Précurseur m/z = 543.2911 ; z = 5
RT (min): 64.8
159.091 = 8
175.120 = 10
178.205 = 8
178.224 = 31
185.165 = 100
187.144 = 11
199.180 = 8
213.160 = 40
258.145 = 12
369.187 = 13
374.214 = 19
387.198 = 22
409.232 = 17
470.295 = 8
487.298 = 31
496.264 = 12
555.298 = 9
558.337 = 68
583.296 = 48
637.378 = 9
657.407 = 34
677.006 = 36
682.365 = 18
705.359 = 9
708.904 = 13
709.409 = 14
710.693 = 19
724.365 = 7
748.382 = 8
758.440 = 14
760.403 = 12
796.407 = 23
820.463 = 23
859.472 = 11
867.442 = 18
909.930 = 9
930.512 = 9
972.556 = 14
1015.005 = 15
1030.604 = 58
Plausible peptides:
1. IVSGIITPIHEQWEK[+114.0429]ANVSSPHR [very high]
Error: +1.8 ppm
Explained intensity: 48%
Bond coverage: 13 of 22
Source protein: Proteasome inhibitor PI31 subunit (PSMF1, Q92530)
Location: 134-156
Taxon: Homo sapiens
Neutral mass: 2711.419 Da
Order not fixed by the main ion series: I1-V2, S3-I5, P8-I9, H10-E14, P21-H22
Peaks accounted for:
* 159.091 = W immonium
* 175.120 = y1
* 185.165 = a2
* 213.160 = b2
* 258.145 = int. SGI
* 409.232 = y3
* 470.295 = b5
* 496.264 = y4
* 555.298 = y9^2
* 583.296 = y5
* 677.006 = y16^3
* 682.365 = y6
* 710.693 = y17^3
* 748.382 = y18^3
* 796.407 = y7
* 867.442 = y8
* 909.930 = y14^2
* 1015.005 = y16^2

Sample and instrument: Species of origin: Homo sapiens. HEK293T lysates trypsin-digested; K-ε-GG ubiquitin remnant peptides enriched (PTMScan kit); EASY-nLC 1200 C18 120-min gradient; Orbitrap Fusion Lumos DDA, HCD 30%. Sample conditions: strain: HEK293T; material: cells; extract: K-ε-GG ubiquitin remnant peptide enrichment. Protein cleavage by trypsin. Fragmentation was carried out by HCD, with Orbitrap Fusion Lumos as the instrument.